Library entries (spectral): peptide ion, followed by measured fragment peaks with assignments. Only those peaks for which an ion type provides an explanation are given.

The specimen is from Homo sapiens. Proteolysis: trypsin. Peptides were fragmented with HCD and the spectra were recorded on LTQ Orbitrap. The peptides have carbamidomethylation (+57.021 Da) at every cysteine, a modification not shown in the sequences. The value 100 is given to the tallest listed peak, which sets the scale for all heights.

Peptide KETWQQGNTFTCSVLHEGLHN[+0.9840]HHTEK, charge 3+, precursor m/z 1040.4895
{129.10, 100} [y1-H2O] / {147.11, 18} [y1] / {159.09, 40} [imm. W] / {240.13, 43} [b2-H2O] / {258.15, 33} [b2] / {275.13, 23} [int HH] /
{276.16, 20} [y2] / {288.14, 20} [int TW] / {377.20, 45} [y3] / {514.26, 56} [y4] / {545.26, 33} [b4] / {633.31, 23} [y5-H2O] /
{651.32, 99} [y5] / {661.31, 29} [b11²⁺] / {670.31, 34} [y11²⁺] / {766.35, 29} [y6] / {801.40, 19} [b6] / {903.41, 49} [y7] /
{950.44, 23} [y16²⁺] / {1023.98, 26} [b17²⁺] / {1024.47, 41} [b17²⁺ iso1] / {1034.49, 53} [parent-H2O³⁺] / {1056.48, 18} [b9-NH3] / {1073.51, 68} [b9] /
{1151.53, 29} [y20-NH3²⁺] / {1160.04, 37} [y20²⁺] / {1160.53, 57} [y20²⁺ iso1] / {1184.54, 21} [y10-H2O] / {1202.56, 42} [y10] / {1203.54, 23} [b10-NH3] /
{1215.06, 27} [y21-H2O²⁺] / {1224.07, 41} [y21²⁺] / {1226.55, 20} [b21-NH3²⁺] / {1235.06, 28} [b21²⁺] / {1279.57, 48} [y22-NH3²⁺] / {1304.59, 33} [b11-NH3] /
{1321.59, 29} [b11] / {1339.63, 55} [y11] / {1372.13, 29} [b23²⁺] / {1452.69, 22} [y12] / {1780.83, 30} [b15] / {1781.81, 32} [y15-NH3]
Match probability: 99%